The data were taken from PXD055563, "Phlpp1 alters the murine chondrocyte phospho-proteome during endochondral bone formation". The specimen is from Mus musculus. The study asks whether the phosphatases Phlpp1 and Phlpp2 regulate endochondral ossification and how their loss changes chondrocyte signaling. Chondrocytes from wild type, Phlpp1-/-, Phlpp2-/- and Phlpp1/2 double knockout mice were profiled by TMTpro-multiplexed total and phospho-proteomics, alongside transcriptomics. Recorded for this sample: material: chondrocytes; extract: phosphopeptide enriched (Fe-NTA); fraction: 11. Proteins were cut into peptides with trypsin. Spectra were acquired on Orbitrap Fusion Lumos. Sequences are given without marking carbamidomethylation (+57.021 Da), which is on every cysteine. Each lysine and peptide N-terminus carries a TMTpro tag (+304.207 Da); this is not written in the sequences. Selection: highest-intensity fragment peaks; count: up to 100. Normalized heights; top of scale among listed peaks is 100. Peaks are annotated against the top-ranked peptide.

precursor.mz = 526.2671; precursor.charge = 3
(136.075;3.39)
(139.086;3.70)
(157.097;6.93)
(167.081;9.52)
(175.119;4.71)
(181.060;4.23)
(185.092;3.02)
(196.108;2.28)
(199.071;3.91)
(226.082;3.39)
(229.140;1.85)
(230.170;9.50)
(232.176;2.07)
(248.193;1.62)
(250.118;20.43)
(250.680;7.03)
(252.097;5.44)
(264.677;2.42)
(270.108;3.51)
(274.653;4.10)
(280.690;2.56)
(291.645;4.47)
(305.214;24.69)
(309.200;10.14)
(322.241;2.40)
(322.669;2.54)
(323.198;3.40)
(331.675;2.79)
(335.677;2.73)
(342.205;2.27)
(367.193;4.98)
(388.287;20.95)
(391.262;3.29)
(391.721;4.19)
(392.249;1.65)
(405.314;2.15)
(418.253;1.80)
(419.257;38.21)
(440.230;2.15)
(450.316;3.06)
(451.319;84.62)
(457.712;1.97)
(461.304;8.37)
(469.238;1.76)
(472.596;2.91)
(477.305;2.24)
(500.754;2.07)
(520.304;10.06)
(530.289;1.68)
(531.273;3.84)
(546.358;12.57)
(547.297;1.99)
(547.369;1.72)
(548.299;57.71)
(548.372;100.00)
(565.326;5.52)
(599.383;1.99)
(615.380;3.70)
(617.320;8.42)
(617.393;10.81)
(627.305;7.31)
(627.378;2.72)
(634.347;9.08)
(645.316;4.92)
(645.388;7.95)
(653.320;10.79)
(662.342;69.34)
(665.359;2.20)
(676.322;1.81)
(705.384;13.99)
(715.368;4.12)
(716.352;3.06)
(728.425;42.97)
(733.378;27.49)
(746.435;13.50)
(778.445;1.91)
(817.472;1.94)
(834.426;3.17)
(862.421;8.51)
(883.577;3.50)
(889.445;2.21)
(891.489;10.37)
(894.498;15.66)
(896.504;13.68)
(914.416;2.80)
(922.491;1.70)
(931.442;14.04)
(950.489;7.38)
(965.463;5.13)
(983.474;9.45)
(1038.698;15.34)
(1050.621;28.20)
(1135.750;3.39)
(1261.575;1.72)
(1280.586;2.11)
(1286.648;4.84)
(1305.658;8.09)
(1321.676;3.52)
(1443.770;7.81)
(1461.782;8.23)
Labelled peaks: y1+ = 451.32, y2+ = 548.37, y3+ = 715.37, b1+ = 419.26, b2+ = 548.30, b3+ = 662.34, b4+ = 733.38, b5+ = 862.42, y3-H3PO4+ = 617.39, y3-H3PO4++ = 309.20, y4-H3PO4+ = 746.44, y5-H3PO4+ = 817.47, b2-H2O+ = 530.29, b2-NH3+ = 531.27, b3-NH3+ = 645.32, b4-NH3+ = 716.35, b6-H3PO4+ = 931.44, a1+ = 391.26, a2+ = 520.30, a3+ = 634.35, a4+ = 705.38, a5+ = 834.43, tag ion = 305.21
Hits:
1. NENAES[Phospho]PK, confident
PTMs: phosphorylation on S6; Formula: C51[13C]14H108N13[15N]4O25P; Calculated monoisotopic mass: 1575.7791 Da; Precursor mass error: +0.2 ppm; Share of listed intensity explained: 53%; Protein match: RNA-binding protein 28 (Rbm28, Q8CGC6); Species: Mus musculus; Order not fixed by the main ion series: none